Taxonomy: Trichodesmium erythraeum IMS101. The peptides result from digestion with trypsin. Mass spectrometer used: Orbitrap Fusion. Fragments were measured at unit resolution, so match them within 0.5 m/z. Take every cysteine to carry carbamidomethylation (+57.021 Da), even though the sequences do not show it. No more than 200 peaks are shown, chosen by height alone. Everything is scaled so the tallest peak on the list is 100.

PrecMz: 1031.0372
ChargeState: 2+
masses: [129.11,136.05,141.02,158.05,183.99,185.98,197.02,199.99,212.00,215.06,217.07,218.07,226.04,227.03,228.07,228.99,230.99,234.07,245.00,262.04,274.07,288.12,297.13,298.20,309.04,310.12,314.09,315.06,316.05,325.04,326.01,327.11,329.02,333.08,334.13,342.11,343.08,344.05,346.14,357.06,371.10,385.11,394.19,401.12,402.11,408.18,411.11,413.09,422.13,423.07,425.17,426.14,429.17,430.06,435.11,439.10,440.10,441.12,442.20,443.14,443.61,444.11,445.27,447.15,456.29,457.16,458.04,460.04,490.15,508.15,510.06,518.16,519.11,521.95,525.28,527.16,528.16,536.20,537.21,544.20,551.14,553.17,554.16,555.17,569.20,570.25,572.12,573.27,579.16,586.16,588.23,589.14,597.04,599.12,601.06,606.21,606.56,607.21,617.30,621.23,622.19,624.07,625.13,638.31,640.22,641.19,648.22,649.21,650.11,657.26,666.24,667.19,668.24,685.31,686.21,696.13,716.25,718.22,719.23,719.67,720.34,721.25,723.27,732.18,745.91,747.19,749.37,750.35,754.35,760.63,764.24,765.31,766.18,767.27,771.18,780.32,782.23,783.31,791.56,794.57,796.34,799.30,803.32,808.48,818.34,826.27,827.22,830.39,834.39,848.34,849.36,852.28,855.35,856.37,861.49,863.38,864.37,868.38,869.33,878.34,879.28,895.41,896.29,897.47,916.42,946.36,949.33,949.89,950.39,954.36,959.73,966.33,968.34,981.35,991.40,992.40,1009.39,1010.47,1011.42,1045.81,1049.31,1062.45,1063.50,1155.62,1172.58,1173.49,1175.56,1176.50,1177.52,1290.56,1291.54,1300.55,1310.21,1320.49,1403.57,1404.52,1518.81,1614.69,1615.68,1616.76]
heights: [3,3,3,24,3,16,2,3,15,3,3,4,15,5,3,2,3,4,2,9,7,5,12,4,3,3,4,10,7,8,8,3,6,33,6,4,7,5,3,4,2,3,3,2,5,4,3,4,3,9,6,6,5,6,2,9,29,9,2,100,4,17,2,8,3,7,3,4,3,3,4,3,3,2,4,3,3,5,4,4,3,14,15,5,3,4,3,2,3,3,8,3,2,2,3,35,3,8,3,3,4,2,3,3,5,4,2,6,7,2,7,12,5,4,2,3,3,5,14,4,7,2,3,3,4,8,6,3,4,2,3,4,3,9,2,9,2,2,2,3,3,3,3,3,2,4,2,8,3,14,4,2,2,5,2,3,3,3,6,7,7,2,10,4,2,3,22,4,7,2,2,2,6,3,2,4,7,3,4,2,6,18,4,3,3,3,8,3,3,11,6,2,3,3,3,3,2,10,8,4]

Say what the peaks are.
218.07 y2 +AK, 346.14 y3 +Q, 443.14 y4 +P, 606.21 y5 +Y, 719.23 y6 +I, 848.34 y7 +E, 949.33 y8 +T, 1062.45 y9 +L, 1175.56 y10 +L, 1290.56 y11 +D, 1614.69 y14 +PNL, 185.98 b2 +NA, 333.08 b3 +F, 447.15 b4 +N, 544.20 b5 +P, 771.18 b7 +NL, 199.99 y2-H2O, 329.02 y3-NH3, 425.17 y4-H2O, 830.39 y7-H2O, 315.06 b3-H2O, 429.17 b4-H2O, 430.06 b4-NH3, 527.16 b5-NH3, 640.22 b6-H2O, 869.33 b8-NH3, 981.35 b9-H2O, 158.05 a2, 136.05 Imm-Y, 849.36 y7 iso1, 1063.50 y9 iso1, 1176.50 y10 iso1, 1291.54 y11 iso1, 1615.68 y14 iso1

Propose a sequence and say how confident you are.
NAFNPNLDLLTEIYPQAK (confident, 99%)

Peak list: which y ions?
y2, y3, y4, y5, y6, y7, y8, y9, y10, y11 and y14.

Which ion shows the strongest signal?
m/z 443.14 is due to y4, that is, the last 4 residues (PQAK), charge 1+.

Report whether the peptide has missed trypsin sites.
No missed cleavages.

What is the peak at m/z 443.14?
The ion observed at m/z 443.14 is y4. It represents the last 4 residues (PQAK), charge 1+.